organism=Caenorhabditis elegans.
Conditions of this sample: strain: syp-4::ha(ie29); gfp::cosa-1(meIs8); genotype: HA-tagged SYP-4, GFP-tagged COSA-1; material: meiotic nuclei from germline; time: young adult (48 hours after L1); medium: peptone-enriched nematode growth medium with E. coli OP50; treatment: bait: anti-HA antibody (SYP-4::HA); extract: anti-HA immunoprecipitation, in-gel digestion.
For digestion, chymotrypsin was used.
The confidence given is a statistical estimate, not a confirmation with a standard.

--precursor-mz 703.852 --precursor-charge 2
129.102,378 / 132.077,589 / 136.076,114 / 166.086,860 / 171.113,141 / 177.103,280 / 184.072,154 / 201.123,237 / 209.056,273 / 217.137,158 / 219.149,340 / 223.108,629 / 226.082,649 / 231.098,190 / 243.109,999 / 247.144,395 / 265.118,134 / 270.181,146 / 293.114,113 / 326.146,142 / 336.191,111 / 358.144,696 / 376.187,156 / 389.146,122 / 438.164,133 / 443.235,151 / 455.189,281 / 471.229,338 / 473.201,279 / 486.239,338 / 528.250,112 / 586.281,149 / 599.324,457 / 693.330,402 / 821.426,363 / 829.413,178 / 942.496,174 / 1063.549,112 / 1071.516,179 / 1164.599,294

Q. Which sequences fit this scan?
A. NQTEIKPEMIGF - 99%

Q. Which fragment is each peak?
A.
243.11  b2
166.09  y1
358.14  int(PEM)
226.08  b2-NH3
223.11  y2
693.33  y6
821.43  y7
486.24  int(KPEM)
471.23  int(PEMI)
1164.60  y10
455.19  b4-H2O
473.20  b4
231.10  int(TE)
1071.52  b9
586.28  b5
326.15  b3-H2O
171.11  int(IG)
528.25  int(PEMIG)
1063.55  y9
336.19  y3

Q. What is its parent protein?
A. Small ribosomal subunit protein uS19 (rps-15, Q9XVP0), residues 109 to 120.